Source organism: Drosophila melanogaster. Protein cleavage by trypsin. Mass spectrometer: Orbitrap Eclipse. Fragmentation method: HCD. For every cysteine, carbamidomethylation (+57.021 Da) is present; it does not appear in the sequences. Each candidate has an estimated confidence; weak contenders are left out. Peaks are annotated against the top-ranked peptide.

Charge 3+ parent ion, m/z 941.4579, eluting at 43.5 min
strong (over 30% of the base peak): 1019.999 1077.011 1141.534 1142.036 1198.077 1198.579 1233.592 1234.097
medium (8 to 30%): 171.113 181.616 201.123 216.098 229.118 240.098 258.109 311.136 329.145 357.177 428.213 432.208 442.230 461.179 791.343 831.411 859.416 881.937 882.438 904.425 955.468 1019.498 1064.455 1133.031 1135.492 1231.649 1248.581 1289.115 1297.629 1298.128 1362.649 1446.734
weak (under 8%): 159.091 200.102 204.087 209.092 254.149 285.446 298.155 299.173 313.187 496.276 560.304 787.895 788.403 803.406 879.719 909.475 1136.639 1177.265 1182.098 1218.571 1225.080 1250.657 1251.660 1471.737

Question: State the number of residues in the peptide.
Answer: Residue count: 25.

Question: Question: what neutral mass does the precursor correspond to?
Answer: 2821.352 Da, obtained as 3 × (m/z − 1.00728).

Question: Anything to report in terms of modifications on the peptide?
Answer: No reportable modification.

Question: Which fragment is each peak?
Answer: internal-QA at 200.102, a2 at 201.123, b2 at 229.118, internal-EQ-H2O at 240.098, internal-EQ at 258.109, internal-EQA-H2O at 311.136, internal-QAL at 313.187, internal-EQA at 329.145, b3 at 357.177, b4 at 428.213, internal-EQAL at 442.230, y4 at 461.179, b14++ at 787.895, b14++ 13C at 788.403, y7 at 791.343, y15++ at 831.411, y16++ at 881.937, y16++ 13C at 882.438, y8 at 904.425, y17++ at 955.468, y18++ at 1019.498, y18++ 13C at 1019.999, y9 at 1064.455, y19++ at 1077.011, y20-NH3++ at 1133.031, y10 at 1135.492, y20++ at 1141.534, y20++ 13C at 1142.036, y21++ at 1198.077, y21++ 13C at 1198.579, y22-NH3++ at 1225.080, y22++ at 1233.592, y22++ 13C at 1234.097, b11 at 1248.581, y23-NH3++ at 1289.115, y23++ at 1297.629, y23++ 13C at 1298.128

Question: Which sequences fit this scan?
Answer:
#1 VEQALEDQFTSGRILACISSRPGQC (prob. 99%)

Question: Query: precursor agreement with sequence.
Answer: Theoretical m/z 941.4568; mass error +1.1 ppm.

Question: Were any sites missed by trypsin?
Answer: The sequence shows 1: after R13.

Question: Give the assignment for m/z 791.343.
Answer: The peak at m/z 791.343 belongs to y7, i.e. the last 7 residues (SSRPGQC), charge 1+.

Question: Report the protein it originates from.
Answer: Small ribosomal subunit protein eS8 (RpS8, Q8MLY8), residues 160 to 184.